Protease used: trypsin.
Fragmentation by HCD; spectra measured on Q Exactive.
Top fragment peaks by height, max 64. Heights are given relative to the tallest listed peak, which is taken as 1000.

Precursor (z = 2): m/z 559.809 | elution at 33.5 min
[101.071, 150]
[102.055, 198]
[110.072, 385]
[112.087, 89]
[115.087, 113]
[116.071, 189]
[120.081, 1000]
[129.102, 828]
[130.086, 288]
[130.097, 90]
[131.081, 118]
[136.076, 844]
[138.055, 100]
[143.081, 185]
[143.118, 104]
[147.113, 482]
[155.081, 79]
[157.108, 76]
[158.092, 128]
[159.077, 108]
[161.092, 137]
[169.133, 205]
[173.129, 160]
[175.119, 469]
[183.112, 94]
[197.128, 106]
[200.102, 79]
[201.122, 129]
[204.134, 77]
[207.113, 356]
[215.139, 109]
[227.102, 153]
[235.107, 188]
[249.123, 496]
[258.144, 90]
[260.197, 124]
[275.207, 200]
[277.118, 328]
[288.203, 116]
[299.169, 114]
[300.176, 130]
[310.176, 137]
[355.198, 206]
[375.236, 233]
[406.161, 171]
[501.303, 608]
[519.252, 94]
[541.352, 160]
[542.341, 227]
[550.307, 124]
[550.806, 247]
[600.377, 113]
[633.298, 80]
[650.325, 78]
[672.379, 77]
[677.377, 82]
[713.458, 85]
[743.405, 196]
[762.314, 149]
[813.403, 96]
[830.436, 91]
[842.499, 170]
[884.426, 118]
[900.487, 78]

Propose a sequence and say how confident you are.
FEELVPEKK (confidence 0.99)

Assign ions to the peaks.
{"102.055": "immonium E", "120.081": "immonium F", "129.102": "y1-H2O", "130.086": "y1-NH3", "147.113": "y1", "249.123": "a2", "275.207": "y2", "277.118": "b2", "355.198": "int PEK", "406.161": "b3", "501.303": "y4", "550.806": "p-H2O^2", "600.377": "y5", "713.458": "y6", "842.499": "y7"}

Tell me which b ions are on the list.
b2 and b3.

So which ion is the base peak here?
m/z 120.081, ion immonium F, the immonium ion of phenylalanine.